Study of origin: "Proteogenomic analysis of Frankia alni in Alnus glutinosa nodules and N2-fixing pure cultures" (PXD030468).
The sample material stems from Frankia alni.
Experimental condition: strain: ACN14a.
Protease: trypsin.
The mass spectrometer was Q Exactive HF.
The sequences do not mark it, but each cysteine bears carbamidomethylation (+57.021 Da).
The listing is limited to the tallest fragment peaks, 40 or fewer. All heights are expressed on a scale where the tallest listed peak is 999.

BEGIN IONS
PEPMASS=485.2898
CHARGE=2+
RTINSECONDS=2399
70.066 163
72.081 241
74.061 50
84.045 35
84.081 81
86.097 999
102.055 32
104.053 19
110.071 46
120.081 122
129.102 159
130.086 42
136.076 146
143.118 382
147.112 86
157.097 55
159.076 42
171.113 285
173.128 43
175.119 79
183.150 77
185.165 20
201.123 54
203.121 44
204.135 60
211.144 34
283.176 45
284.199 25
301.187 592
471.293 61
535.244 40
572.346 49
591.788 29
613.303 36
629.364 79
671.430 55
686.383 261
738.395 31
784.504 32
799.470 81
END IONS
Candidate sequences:
  GLLGGTGLPGK | secure, 99%
Modified residues: none
Monoisotopic mass: 968.5655 Da
Share of listed intensity explained: 76%
Bond coverage: 8 of 10
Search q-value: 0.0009
From protein: DNA gyrase subunit B (gyrB, Q0RUP2)
Position in protein: 413-423
Protein's organism: Frankia alni
Measured neutral mass: 968.565 Da
Order not shown by the fragments: G1-L2, G7-L8
What each peak is: 147.11 = y1, 204.14 = y2, 301.19 = y3, 471.29 = y5, 572.35 = y6, 629.36 = y7, 686.38 = y8, 799.47 = y9, 171.11 = b2, 284.20 = b3, 129.10 = y1-H2O, 130.09 = y1-NH3, 283.18 = y3-H2O, 143.12 = a2, 159.08 = internal GT, 183.15 = internal LP-CO, 211.14 = internal LP, 70.07 = imm(P), 74.06 = imm(T), 84.08 = imm(K-NH3), 86.10 = imm(L/I)